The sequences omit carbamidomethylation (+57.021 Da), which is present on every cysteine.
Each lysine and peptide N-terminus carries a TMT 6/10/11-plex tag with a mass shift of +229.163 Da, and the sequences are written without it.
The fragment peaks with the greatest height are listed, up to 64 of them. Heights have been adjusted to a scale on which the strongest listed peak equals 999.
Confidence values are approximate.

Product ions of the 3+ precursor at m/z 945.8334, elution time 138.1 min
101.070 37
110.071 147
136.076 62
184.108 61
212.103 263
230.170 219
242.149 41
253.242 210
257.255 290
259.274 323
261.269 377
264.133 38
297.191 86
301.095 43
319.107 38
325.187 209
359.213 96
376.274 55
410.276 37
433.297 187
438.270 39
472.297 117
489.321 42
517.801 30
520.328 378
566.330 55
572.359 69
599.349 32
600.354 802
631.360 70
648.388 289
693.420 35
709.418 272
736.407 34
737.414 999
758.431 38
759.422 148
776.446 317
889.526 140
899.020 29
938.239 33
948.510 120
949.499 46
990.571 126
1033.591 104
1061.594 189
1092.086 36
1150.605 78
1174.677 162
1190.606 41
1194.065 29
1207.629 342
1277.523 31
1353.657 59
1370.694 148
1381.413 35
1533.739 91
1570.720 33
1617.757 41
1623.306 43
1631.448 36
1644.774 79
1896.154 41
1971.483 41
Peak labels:
  376.274 y1
  433.297 y2
  520.328 y3
  648.388 y4
  776.446 y5
  889.526 y6
  990.571 y7
  1150.605 y8
  1207.629 y9
  1370.694 y10
  359.213 b1
  472.297 b2
  600.354 b3
  737.414 b4
  948.510 b6
  1061.594 b7
  1174.677 b8
  631.360 y4-NH3
  758.431 y5-H2O
  759.422 y5-NH3
  1190.606 y9-NH3
  1353.657 y10-NH3
  1644.774 y12-NH3
  572.359 a3
  709.418 a4
  1033.591 a7
  184.108 int PN-CO
  212.103 int PN
  242.149 int LQ
  301.095 int GCT-H2O
  319.107 int GCT
  325.187 int PNI
  438.270 int PNII
  566.330 int PNIIQ
  101.070 Imm-Q
  110.071 Imm-H
  136.076 Imm-Y
  230.170 cleaved tag
Sequence: ELQHPNIIQYYGCTLQQSGK
Assignment confidence: near certain
Mass error: -0.3 ppm | Intensity explained: 76% | Backbone bonds with an ion: 17 of 19 | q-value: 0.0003 | Stretches of unproven order: P5-N6, Q9-Y10

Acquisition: The biological material was derived from Mytilus galloprovincialis. Conditions of this sample: run type: fraction series; material: gills; mixed conditions: control, solvent control (acetone) and TDCPP 10 µg/L at 7 and 28 days; extract: high pH reversed-phase peptide fraction; fraction: fraction 6. The digesting enzyme was trypsin. MS instrument: LTQ Orbitrap Elite.